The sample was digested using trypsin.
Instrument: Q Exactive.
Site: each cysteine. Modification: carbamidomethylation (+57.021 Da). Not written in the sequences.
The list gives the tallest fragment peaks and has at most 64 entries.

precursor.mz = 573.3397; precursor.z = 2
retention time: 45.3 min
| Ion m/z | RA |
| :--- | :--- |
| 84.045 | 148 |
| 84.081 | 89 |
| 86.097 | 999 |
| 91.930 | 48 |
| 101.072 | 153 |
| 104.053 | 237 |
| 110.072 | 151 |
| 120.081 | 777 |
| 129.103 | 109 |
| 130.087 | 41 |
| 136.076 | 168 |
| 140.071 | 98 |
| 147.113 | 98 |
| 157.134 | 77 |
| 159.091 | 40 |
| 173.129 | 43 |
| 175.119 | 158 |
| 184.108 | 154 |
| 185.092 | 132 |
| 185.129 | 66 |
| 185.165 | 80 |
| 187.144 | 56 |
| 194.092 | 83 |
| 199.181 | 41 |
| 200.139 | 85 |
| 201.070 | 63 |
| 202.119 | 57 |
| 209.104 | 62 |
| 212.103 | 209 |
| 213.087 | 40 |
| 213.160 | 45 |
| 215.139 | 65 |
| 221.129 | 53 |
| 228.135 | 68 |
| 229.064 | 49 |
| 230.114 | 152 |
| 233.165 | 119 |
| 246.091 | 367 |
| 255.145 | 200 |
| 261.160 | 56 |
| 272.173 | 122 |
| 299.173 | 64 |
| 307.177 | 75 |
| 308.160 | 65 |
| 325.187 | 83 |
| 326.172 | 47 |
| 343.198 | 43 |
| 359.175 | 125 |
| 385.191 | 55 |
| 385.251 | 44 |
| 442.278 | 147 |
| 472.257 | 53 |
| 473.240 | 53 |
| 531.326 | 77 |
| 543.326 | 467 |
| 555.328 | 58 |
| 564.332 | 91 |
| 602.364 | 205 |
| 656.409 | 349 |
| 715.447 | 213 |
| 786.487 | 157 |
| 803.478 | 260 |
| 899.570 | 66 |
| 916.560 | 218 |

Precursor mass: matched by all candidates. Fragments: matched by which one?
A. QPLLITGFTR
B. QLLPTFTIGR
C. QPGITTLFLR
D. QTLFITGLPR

Best fit: D
A count of matched b and y ions gives 1 for A, 1 for B, 1 for C and 9 for D.

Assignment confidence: 0.99
Peak labels: 84.045 immonium Q-NH3, 86.097 immonium L/I, 101.072 a1, 120.081 immonium F, 175.119 y1, 187.144 int(TL-CO), 202.119 a2, 212.103 b2-H2O, 213.087 b2-NH3, 215.139 int(TL), 230.114 b2, 233.165 int(LF-CO), 255.145 y2-NH3, 261.160 int(LF), 272.173 y2, 325.187 b3-H2O, 326.172 b3-NH3, 343.198 b3, 442.278 y4, 472.257 b4-H2O, 473.240 b4-NH3, 543.326 y5, 564.332 p-H2O²⁺, 656.409 y6, 803.478 y7, 916.560 y8